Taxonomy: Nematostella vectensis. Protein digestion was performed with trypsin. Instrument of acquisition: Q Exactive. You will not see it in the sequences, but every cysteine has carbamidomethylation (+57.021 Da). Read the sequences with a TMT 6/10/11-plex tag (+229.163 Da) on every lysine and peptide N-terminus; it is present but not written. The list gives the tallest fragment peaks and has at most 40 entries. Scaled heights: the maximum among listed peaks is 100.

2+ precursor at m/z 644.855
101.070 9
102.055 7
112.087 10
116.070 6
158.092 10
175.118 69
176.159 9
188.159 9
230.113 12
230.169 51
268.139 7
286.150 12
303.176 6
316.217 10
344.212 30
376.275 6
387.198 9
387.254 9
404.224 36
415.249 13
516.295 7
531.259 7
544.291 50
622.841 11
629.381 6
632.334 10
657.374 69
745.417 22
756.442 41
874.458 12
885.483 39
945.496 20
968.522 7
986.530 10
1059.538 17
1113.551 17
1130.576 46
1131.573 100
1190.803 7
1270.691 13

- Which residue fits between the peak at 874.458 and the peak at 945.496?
  Taking the difference yields 71.038, in agreement with alanine (A), residue mass 71.037.

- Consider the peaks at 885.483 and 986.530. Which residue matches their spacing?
  The observed gap, 101.047, agrees with the residue mass of threonine (T), 101.048.

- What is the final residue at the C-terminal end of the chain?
  Arginine, i.e. R.

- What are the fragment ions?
  175.12 y1 +R; 303.18 y2 +Q; 404.22 y3 +T; 632.33 y5 +VE; 745.42 y6 +L; 874.46 y7 +E; 945.50 y8 +A; 344.21 b1 +N; 415.25 b2 +A; 544.29 b3 +E; 657.37 b4 +L; 756.44 b5 +V; 885.48 b6 +E; 986.53 b7 +T; 158.09 y1-NH3; 286.15 y2-NH3; 387.20 y3-NH3; 968.52 b7-H2O; 316.22 a1; 387.25 a2; 516.30 a3; 629.38 a4; 230.11 internal TQ; 101.07 immonium Q; 102.06 immonium E; 112.09 immonium R-NH3; 230.17 intact tag

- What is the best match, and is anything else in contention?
  - NAELVETQR (99%)

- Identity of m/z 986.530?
  The ion observed at m/z 986.530 is b7. It represents the first 7 residues (NAELVET), charge 1+.

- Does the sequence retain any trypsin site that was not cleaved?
  Missed cleavages: none.